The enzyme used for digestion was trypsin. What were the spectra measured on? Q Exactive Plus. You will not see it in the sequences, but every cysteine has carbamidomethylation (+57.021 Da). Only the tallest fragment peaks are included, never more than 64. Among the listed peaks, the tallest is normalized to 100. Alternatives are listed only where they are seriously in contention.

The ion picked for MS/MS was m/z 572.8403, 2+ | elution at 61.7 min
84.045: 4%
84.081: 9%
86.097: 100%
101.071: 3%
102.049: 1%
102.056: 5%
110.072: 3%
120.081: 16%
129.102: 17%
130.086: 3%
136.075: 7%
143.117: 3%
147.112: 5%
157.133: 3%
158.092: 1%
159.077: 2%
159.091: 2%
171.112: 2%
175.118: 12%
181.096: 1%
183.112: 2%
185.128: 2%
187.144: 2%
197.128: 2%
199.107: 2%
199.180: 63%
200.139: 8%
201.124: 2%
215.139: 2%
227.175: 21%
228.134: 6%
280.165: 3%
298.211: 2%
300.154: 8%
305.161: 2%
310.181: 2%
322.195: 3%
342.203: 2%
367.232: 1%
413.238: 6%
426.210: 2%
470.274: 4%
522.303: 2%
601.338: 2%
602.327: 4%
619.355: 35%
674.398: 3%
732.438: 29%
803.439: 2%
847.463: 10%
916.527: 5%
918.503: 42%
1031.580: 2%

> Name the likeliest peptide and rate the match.
* LIADLPTVFR, probability 99%

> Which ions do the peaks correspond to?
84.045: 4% [none]
84.081: 9% [none]
86.097: 100% [immonium L/I]
101.071: 3% [none]
102.049: 1% [none]
102.056: 5% [none]
110.072: 3% [none]
120.081: 16% [immonium F]
129.102: 17% [none]
130.086: 3% [none]
136.075: 7% [none]
143.117: 3% [none]
147.112: 5% [none]
157.133: 3% [int(IA-CO)]
158.092: 1% [y1-NH3]
159.077: 2% [none]
159.091: 2% [none]
171.112: 2% [int(PT-CO)]
175.118: 12% [y1]
181.096: 1% [int(PT-H2O)]
183.112: 2% [int(TV-H2O)]
185.128: 2% [int(IA)]
187.144: 2% [none]
197.128: 2% [none]
199.107: 2% [int(PT)]
199.180: 63% [a2]
200.139: 8% [none]
201.124: 2% [int(TV)]
215.139: 2% [none]
227.175: 21% [b2]
228.134: 6% [none]
280.165: 3% [none]
298.211: 2% [b3]
300.154: 8% [int(IAD)]
305.161: 2% [y2-NH3]
310.181: 2% [y5++]
322.195: 3% [none]
342.203: 2% [none]
367.232: 1% [none]
413.238: 6% [b4]
426.210: 2% [none]
470.274: 4% [none]
522.303: 2% [y4]
601.338: 2% [y5-H2O]
602.327: 4% [y5-NH3]
619.355: 35% [y5]
674.398: 3% [none]
732.438: 29% [y6]
803.439: 2% [none]
847.463: 10% [y7]
916.527: 5% [none]
918.503: 42% [y8]
1031.580: 2% [y9]

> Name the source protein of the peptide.
Calmodulin (PHATRDRAFT_30394, B7GAU1), residues 336 to 345.

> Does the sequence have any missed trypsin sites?
Zero.

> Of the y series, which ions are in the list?
y1, y4, y5, y6, y7, y8 and y9.

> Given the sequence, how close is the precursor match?
The deviation from the calculated m/z of 572.8399 is +0.7 ppm.